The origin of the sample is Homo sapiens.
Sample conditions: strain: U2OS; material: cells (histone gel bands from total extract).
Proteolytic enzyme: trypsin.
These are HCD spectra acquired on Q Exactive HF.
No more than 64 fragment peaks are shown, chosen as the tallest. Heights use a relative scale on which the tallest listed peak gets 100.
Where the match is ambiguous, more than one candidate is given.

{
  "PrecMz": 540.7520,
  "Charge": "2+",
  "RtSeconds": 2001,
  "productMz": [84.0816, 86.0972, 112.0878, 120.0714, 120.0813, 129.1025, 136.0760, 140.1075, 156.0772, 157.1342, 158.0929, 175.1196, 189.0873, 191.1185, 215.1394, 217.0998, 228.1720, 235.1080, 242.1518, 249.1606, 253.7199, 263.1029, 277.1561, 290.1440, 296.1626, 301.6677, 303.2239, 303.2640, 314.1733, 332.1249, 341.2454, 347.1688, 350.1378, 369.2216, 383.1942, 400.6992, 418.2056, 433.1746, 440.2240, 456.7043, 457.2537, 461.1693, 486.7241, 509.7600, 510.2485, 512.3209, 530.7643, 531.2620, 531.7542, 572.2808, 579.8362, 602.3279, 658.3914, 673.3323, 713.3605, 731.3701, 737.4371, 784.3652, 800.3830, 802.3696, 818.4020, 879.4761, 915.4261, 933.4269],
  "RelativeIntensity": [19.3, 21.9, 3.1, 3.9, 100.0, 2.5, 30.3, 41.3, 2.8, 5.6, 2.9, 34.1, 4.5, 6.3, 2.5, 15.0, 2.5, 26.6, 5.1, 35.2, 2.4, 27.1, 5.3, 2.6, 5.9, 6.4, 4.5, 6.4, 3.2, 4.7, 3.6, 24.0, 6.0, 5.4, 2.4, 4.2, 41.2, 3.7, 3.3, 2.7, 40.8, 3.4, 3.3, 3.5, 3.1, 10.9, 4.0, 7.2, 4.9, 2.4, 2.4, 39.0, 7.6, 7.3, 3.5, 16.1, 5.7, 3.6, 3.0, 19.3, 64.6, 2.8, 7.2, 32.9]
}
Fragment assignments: 120.0813 immonium F, 818.4020 y7, 418.2056 y4, 602.3279 y5, 175.1196 y1, 933.4269 y8, 263.1029 b2, 235.1080 a2, 347.1688 y3, 731.3701 y6, 915.4261 y8-H2O, 301.6677 y5++, 350.1378 b3, 296.1626 internal EK[Propionyl]-H2O, 332.1249 b3-H2O, 400.6992 y7-H2O++, 713.3605 y6-H2O, 461.1693 b4-H2O, 314.1733 internal EK[Propionyl], 112.0878 immonium R-NH3, 158.0929 y1-NH3, 290.1440 y2
Leading candidate: FDSEK[Propionyl]AGDR
Reliability: 0.90
Mods: propionylation on K5; Chemical formula: C45H69N13O18; Calculated monoisotopic mass: 1079.4884 Da; Mass error: +1.0 ppm; Backbone bonds with an ion: 8 of 8; Protein match: 26S proteasome regulatory subunit 6A (PSMC3, P17980); Organism: Homo sapiens; Observed mass: 1079.489 Da